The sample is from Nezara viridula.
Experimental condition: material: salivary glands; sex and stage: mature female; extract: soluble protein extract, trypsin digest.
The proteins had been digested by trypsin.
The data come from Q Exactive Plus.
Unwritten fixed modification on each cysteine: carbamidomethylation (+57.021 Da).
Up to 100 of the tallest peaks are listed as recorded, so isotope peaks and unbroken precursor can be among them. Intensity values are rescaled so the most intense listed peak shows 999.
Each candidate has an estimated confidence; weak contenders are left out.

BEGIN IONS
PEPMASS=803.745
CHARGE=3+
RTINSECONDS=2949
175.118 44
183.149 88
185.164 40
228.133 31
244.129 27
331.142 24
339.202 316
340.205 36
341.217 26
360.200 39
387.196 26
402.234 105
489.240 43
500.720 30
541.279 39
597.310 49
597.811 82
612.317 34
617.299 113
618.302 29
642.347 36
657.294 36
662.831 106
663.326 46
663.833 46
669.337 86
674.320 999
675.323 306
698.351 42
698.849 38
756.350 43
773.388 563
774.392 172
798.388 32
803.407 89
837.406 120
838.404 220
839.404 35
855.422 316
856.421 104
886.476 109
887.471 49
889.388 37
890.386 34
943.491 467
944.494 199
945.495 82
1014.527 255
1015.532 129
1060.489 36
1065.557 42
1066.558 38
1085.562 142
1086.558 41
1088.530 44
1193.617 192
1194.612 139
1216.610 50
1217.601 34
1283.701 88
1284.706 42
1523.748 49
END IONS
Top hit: GLGLDENGVPIQMAAGLVGQENAR [almost certain, 99%]
Mods: none
Theoretical neutral mass: 2408.2118 Da
Matched intensity: 78%
Backbone bonds with an ion: 16 of 23
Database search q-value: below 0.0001
Precursor neutral mass: 2408.213 Da
Residues the ladder does not order: G1-G3, D5-G8, P10-I11, N22-A23
Peak annotations: 175.118 [y1] | 228.133 [b3] | 331.142 [internal QMA] | 339.202 [internal PIQ] | 340.205 [internal PIQ M+1] | 341.217 [b4] | 360.200 [y3] | 387.196 [y7^2+] | 489.240 [y4] | 541.279 [internal PIQMA] | 612.317 [internal PIQMAA] | 617.299 [y5] | 618.302 [y5 M+1] | 657.294 [y6-NH3] | 674.320 [y6] | 675.323 [y6 M+1] | 756.350 [b8] | 773.388 [y7] | 774.392 [y7 M+1] | 837.406 [b9-H2O] | 855.422 [b9] | 856.421 [b9 M+1] | 886.476 [y8] | 943.491 [y9] | 944.494 [y9 M+1] | 945.495 [y9 M+2] | 1014.527 [y10] | 1015.532 [y10 M+1] | 1065.557 [b11] | 1066.558 [b11 M+1] | 1085.562 [y11] | 1086.558 [y11 M+1] | 1193.617 [b12] | 1194.612 [b12 M+1] | 1216.610 [y12] | 1523.748 [b16]